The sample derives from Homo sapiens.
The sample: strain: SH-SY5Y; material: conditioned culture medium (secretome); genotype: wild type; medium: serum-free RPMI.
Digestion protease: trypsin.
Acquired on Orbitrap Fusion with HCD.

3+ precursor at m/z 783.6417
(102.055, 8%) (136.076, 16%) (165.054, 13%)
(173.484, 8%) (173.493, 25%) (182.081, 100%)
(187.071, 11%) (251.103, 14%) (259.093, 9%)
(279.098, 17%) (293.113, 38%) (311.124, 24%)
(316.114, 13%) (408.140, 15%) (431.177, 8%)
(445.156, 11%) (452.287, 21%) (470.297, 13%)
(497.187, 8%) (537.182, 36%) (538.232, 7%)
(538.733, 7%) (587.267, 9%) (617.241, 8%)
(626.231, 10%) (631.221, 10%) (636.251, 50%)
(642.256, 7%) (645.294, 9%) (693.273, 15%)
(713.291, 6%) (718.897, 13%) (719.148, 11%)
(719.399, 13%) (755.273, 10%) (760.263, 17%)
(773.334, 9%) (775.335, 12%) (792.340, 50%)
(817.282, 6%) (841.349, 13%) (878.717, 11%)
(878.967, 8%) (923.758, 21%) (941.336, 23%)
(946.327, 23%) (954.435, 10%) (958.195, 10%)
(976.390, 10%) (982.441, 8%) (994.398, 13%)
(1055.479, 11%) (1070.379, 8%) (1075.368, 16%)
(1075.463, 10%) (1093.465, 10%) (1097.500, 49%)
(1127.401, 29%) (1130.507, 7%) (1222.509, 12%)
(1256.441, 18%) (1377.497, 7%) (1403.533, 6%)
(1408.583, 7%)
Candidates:
- DYEEVGVDSVEGEGEEEGEEY (0.99)
Share of listed intensity explained: 58%
Bonds covered: 16 of 20
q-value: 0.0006
Peak annotations: 182.081 y1 | 636.251 b5 | 792.340 b7 | 293.113 y2-H2O | 537.182 b4 | 1127.401 y10 | 311.124 y2 | 941.336 y8 | 1256.441 y11 | 279.098 b2 | 136.076 immonium Y | 408.140 b3 | 693.273 b6 | 251.103 a2 | 994.398 b9 | 316.114 internal EGE | 1222.509 b11 | 445.156 internal EGEE | 187.071 internal EG | 1075.463 b10-H2O | 976.390 b9-H2O | 626.231 y5 | 1093.465 b10 | 755.273 y6 | 259.093 internal EE | 431.177 internal DSVE | 102.055 immonium E | 497.187 y4 | 1070.379 y9 | 1408.583 b13